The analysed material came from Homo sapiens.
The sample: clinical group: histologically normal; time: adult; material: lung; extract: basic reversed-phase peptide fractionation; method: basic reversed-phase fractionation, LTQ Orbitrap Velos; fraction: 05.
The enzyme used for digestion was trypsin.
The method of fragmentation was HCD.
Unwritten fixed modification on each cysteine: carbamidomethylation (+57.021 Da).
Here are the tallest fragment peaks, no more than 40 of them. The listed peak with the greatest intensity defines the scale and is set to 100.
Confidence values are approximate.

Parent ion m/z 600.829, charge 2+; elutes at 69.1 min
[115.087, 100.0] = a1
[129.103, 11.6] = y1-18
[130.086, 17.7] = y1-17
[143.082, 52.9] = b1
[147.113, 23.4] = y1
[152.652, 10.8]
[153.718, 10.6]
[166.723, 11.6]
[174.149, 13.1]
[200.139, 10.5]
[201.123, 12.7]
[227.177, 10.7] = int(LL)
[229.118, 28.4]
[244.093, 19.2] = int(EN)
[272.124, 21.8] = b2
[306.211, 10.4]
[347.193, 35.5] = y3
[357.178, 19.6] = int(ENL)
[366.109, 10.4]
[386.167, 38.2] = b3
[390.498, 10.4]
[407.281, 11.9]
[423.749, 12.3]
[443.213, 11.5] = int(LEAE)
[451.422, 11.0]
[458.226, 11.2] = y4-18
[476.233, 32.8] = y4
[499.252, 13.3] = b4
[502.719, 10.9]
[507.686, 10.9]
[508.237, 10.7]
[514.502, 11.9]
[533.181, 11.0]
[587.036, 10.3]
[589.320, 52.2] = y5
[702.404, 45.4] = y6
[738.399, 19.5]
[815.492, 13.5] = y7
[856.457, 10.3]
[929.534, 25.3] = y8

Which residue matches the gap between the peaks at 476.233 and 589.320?
The residue matching the gap of 113.087 is leucine or isoleucine (L/I), residue mass 113.084.

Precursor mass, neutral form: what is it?
Mass (neutral) 1199.643 Da, computed as (m/z − 1.00728) × 2.

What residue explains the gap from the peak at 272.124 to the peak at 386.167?
With a residue mass of 114.043, asparagine (N) matches the gap of 114.043.

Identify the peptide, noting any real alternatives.
(+43.01)-VENLLLEAEK (prob. 0.99)